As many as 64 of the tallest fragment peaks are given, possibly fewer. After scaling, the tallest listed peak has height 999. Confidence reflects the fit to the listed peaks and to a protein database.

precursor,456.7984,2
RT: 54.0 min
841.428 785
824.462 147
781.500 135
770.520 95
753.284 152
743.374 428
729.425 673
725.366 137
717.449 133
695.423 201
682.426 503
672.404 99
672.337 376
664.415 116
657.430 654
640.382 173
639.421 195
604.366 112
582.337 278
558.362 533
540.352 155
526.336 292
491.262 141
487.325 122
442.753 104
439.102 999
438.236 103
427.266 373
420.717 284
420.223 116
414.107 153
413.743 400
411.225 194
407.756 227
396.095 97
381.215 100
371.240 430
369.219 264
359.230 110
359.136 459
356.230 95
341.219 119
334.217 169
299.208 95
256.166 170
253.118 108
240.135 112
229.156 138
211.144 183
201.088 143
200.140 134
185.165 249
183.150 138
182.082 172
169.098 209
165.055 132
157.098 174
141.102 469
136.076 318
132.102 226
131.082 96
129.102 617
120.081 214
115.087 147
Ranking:
- AAIVAKQVL	high
Mods: none
Elemental formula: C42H77N11O11
Intensity explained: 19%
Bonds covered: 7 of 8
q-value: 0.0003
Neutral mass: 911.582 Da
Stretches of unproven order: none
Marked peaks:
115.09 a2
132.10 y1
256.17 b3
341.22 y3-H2O
359.23 y3
487.33 y4
558.36 y5
657.43 y6
664.42 b7-H2O
682.43 b7
770.52 y7
781.50 b8
Probably co-isolated: APASFGKSF (2+), giving b2 169.10, b3 240.14, y2 253.12, y3 381.22, y4 438.24, y6 672.34, y7 743.37

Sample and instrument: The biological source of the sample is Homo sapiens. Conditions of this sample: material: primary tumor tissue (colon); clinical group: colorectal adenocarcinoma; extract: HLA class I peptides (W6/32 immunoprecipitation). Digestion enzyme: none used. MS/MS acquired on Orbitrap Ascend.